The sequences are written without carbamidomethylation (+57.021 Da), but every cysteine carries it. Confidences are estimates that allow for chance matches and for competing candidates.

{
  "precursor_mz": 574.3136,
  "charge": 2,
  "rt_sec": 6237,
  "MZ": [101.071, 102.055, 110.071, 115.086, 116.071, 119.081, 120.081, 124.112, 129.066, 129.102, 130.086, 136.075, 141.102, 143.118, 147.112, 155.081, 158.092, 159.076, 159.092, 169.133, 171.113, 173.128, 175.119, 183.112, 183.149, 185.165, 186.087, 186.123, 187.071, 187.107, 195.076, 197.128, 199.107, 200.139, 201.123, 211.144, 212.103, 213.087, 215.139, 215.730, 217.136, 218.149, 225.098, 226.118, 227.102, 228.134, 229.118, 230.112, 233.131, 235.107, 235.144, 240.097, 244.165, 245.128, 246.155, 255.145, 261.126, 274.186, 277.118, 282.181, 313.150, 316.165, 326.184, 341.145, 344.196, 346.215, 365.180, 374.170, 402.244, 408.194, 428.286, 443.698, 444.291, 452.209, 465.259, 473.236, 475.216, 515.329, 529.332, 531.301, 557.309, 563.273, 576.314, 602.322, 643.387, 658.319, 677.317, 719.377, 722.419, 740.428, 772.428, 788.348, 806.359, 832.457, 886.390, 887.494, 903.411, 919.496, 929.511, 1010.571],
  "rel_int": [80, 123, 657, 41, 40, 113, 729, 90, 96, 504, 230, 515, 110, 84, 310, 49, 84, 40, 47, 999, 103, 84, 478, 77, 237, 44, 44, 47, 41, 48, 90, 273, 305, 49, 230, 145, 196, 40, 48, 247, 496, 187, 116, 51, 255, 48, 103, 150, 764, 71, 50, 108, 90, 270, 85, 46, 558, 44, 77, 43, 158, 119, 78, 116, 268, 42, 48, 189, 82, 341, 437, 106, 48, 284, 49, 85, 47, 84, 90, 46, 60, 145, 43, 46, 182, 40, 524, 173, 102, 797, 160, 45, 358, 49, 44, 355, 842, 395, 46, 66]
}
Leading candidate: M[+15.9949]LFPNTPLAK (confidence 99%)
Modified residues: oxidation on M1 | Mass error: +1.7 ppm | Bonds covered: 6 of 9 | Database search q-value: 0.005 | Observed mass: 1146.613 Da | Residues the ladder does not order: M1-L2, P4-N5, P7-L8
Ion assignments:
* 120.081 = imm F
* 129.102 = y1-H2O
* 130.086 = y1-NH3
* 147.112 = y1
* 197.128 = b2-CH4SO
* 200.139 = y2-H2O
* 201.123 = y2-NH3
* 218.149 = y2
* 233.131 = a2
* 261.126 = b2
* 282.181 = internal-PLA
* 313.150 = internal-PNT
* 344.196 = b3-CH4SO
* 408.194 = b3
* 428.286 = y4
* 529.332 = y5
* 722.419 = y7-H2O
* 740.428 = y7
* 887.494 = y8

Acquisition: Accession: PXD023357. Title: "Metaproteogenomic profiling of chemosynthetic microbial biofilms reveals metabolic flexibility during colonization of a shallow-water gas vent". The sample: organism: microbial mat metagenome (Epsilon- and Gammaproteobacteria); material: filamentous microbial biofilm; setting: shallow-water marine gas vent, about 3 m depth; extract: total protein, Laemmli buffer and urea, in-gel trypsin digest; method: label-free nanoLC-MS/MS, C18, Q Exactive HF, data-dependent acquisition. For digestion, trypsin was used.